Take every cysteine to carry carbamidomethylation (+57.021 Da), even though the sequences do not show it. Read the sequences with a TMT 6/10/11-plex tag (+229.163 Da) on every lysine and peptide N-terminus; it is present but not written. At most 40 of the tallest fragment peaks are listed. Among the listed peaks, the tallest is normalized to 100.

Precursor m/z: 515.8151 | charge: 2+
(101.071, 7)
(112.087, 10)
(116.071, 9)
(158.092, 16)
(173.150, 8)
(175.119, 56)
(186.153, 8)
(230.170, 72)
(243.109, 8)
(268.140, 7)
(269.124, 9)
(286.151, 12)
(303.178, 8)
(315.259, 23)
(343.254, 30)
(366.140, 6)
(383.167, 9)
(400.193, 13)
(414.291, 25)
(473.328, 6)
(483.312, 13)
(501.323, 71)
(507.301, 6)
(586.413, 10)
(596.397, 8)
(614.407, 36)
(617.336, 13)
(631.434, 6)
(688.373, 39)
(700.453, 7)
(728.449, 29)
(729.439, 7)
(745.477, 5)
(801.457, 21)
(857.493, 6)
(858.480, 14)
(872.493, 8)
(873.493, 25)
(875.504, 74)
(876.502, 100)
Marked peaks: imm Q at 101.071, imm R-NH3 at 112.087, y1-NH3 at 158.092, y1 at 175.119, tag ion at 230.170, internal-NQ at 243.109, y2-NH3 at 286.151, y2 at 303.178, a1 at 315.259, b1 at 343.254, y3-NH3 at 400.193, b2 at 414.291, a3 at 473.328, b3-H2O at 483.312, b3 at 501.323, prec-NH3 2+ at 507.301, a4 at 586.413, b4-H2O at 596.397, b4 at 614.407, y5 at 617.336, y6 at 688.373, a5 at 700.453, b5 at 728.449
Assignment: LASLNQR
Reliability: 99%
Other possibilities: -
Modifications: only the fixed ones
Molecular formula: C41[13C]4H80N13[15N]O13
Source protein: Utrophin (Utrn, G3V7L1)
Precursor neutral mass: 1029.616 Da

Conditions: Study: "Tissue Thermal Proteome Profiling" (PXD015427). Organism(s): Rattus norvegicus. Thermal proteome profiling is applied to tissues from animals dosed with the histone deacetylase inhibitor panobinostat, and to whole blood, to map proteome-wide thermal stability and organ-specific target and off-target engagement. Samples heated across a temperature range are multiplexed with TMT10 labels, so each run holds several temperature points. The digesting enzyme was trypsin. The instrument was Q Exactive, and the fragmentation method was HCD.